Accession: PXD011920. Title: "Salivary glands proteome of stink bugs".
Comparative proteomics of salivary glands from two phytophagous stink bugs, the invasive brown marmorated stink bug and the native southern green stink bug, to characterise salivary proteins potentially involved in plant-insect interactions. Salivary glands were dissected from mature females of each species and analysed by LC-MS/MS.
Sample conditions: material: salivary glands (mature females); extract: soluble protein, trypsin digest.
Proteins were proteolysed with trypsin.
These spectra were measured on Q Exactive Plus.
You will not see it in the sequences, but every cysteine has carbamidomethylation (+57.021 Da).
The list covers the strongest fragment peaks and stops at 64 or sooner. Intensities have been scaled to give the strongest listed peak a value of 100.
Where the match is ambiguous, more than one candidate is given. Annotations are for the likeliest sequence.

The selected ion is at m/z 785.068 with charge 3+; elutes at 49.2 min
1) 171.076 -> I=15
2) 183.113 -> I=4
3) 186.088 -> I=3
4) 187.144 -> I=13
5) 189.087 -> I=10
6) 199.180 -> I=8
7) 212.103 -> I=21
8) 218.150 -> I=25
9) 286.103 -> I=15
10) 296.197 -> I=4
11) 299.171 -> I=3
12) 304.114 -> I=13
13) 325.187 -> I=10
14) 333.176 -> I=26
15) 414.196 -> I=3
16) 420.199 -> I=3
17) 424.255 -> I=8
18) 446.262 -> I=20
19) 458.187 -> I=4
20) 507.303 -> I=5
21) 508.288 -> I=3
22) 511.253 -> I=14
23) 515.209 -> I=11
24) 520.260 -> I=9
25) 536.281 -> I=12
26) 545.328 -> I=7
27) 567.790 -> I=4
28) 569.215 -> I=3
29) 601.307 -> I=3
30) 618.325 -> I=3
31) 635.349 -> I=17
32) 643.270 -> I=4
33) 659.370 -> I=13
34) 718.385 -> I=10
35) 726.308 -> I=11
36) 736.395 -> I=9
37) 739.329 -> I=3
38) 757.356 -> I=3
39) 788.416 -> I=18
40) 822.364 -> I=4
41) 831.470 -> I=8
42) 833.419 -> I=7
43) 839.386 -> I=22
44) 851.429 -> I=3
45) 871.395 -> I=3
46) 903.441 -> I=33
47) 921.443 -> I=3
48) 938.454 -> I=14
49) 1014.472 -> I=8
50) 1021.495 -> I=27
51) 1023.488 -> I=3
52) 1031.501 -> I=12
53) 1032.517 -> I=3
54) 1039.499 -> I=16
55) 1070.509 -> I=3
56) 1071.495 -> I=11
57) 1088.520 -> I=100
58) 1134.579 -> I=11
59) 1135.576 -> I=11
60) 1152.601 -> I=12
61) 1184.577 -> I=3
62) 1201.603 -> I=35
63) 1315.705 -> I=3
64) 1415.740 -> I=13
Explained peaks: 218.150 y2; 333.176 y3; 446.262 y4; 545.328 y5; 659.370 y6; 788.416 y7; 903.441 y8; 1031.501 y9; 1088.520 y10; 1201.603 y11; 601.307 y11++; 1415.740 y13; 189.087 b2; 304.114 b3; 515.209 b5; 726.308 b7; 839.386 b8; 938.454 b9; 1039.499 b10; 1152.601 b11; 1014.472 y9-NH3; 1070.509 y10-H2O; 1071.495 y10-NH3; 1184.577 y11-NH3; 171.076 b2-H2O; 286.103 b3-H2O; 822.364 b8-NH3; 1021.495 b10-H2O; 1134.579 b11-H2O; 186.088 int. GQ; 212.103 int. PN; 299.171 int. IGQ; 325.187 int. PNL; 414.196 int. IGQD; 424.255 int. PNLV; 458.187 int. DENV; 536.281 int. PNPNL; 635.349 int. PNPNLV; 1135.576 b11-H2O isotope
Assignment: STDPNPNLVTIIGQDENVLDAK
Posterior probability: 0.99
Formula: C100H165N27O38
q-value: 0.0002
Order not shown by the fragments: S1-T2, P4-N5, P6-N7, A21-K22